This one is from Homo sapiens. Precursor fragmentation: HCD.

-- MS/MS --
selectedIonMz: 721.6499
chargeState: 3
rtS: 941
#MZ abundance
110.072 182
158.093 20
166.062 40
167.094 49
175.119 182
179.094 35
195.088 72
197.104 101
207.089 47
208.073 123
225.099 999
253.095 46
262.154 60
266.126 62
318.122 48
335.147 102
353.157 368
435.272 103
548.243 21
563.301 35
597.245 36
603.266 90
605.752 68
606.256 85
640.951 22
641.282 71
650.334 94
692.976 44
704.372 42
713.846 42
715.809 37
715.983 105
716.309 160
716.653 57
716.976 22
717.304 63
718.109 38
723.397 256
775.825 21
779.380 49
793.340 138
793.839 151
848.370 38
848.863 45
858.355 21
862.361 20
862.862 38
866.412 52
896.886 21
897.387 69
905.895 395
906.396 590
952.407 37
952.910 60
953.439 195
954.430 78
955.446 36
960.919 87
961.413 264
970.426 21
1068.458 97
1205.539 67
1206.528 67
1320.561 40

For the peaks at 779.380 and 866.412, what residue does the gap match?
The peaks are 87.032 apart, matching serine (S) with residue mass 87.032.

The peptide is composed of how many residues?
19 residues long.

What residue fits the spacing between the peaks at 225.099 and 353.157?
Between the peaks lies a gap of 128.058, matching glutamine (Q), for which the residue mass is 128.059.

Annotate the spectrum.
175.119 -> y1, 262.154 -> y2, 563.301 -> y5, 650.334 -> y6, 779.380 -> y7, 866.412 -> y8, 953.439 -> y9, 1068.458 -> y10, 1205.539 -> y11, 603.266 -> y11^2, 1320.561 -> y12, 793.340 -> y14^2, 905.895 -> y16^2, 225.099 -> b2, 353.157 -> b3, 548.243 -> b9^2, 605.752 -> b10^2, 158.093 -> y1-NH3, 715.809 -> y13-H2O^2, 848.370 -> y15-H2O^2, 848.863 -> y15-NH3^2, 896.886 -> y16-H2O^2, 897.387 -> y16-NH3^2, 960.919 -> y17-H2O^2, 961.413 -> y17-NH3^2, 207.089 -> b2-H2O, 335.147 -> b3-H2O, 597.245 -> b10-NH3^2, 197.104 -> a2, 715.983 -> precursor-NH3^3, 253.095 -> int(DH), 266.126 -> int(HQ), 110.072 -> H immonium, 606.256 -> b10^2 isotope, 793.839 -> y14^2 isotope, 906.396 -> y16^2 isotope

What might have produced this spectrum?
SHQPQHQDHDSSESGMLSR
Match probability: 99%

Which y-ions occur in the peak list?
y1, y2, y5, y6, y7, y8, y9, y10, y11, y12, y14 and y16.

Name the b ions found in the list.
b2, b3, b9 and b10.